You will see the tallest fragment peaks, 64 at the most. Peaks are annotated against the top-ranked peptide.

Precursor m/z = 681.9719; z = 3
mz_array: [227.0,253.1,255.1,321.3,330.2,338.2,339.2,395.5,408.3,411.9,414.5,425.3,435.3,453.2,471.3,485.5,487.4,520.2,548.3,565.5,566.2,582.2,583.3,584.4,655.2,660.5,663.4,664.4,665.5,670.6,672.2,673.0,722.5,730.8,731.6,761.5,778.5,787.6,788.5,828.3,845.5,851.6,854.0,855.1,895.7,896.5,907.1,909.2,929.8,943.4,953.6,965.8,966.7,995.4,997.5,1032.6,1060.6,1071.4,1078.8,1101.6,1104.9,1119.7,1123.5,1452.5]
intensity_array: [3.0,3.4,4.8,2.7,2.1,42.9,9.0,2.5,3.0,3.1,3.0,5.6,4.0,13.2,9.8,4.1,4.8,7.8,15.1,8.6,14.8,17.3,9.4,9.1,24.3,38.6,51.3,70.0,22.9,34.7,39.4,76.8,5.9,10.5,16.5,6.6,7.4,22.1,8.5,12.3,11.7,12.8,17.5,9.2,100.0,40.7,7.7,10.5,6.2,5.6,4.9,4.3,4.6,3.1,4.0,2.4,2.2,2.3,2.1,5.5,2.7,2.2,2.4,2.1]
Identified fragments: 227.0 y(3)^2; 253.1 b(2)-H2O; 330.2 a(3); 338.2 y(2); 435.3 y(3)-H2O; 453.2 y(3); 582.2 y(4); 731.6 b(12)^2; 787.6 b(13)-H2O^2; 828.3 y(6); 854.0 b(14)^2; 943.4 y(7); 1071.4 y(8); 1101.6 b(9)
Possible sequences: {"[+42.0106]-LDSELKNMQDM[+15.9949]VEDYR": 0.70}

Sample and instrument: Species: Arabidopsis thaliana. The proteins underwent trypsin digestion. These spectra were measured on LTQ Orbitrap Velos. Low-resolution MS/MS; allow 0.5 m/z on fragment masses.